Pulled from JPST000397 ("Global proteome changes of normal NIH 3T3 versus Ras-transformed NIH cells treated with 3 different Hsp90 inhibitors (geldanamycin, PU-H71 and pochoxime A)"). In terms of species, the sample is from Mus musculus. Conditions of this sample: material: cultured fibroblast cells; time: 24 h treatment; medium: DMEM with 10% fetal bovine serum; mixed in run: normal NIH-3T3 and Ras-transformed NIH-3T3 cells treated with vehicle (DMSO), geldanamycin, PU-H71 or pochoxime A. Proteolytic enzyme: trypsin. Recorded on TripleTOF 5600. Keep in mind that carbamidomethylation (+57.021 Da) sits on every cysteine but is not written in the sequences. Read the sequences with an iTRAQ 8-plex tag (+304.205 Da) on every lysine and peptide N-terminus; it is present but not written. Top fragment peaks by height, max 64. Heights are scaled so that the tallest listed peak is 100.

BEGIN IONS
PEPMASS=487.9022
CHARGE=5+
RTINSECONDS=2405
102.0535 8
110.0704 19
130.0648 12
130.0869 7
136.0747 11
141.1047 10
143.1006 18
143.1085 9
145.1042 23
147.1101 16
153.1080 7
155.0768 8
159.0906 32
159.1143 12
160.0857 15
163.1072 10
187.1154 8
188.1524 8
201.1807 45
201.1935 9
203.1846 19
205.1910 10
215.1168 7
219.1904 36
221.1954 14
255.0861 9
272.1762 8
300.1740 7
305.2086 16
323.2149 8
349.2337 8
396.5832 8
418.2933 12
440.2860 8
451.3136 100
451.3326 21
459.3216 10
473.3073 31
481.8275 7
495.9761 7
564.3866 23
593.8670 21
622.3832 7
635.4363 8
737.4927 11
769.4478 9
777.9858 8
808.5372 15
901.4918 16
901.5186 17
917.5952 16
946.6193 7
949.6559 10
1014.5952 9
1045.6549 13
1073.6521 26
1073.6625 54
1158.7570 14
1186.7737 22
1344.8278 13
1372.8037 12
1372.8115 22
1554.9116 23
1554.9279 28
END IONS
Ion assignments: 102.0535 is imm(E) | 110.0704 is imm(H) | 159.0906 is imm(W) | 305.2086 is whole tag | 451.3136 is y1+ | 473.3073 is b3++ | 495.9761 is b7+++ | 635.4363 is y3+ | 777.9858 is b8-H2O++ | 808.5372 is b2+ | 1045.6549 is y7-H2O+ | 1073.6625 is b4+ | 1158.7570 is a5+ | 1186.7737 is b5+ | 1344.8278 is y9-H2O+ | 1372.8115 is b6+ | 1554.9279 is b8-H2O+
Best hit: KAHQLWLSVEALK (near certain, 99%)
Modified residues: only the fixed ones
Chemical formula: C92[13C]21H187N28[15N]3O27
Error: -3.4 ppm
Backbone bonds with an ion: 8 of 12
Species: Mus musculus
Measured neutral mass: 2434.475 Da
Order taken from the database: K1-A2, S8-E10, A11-L12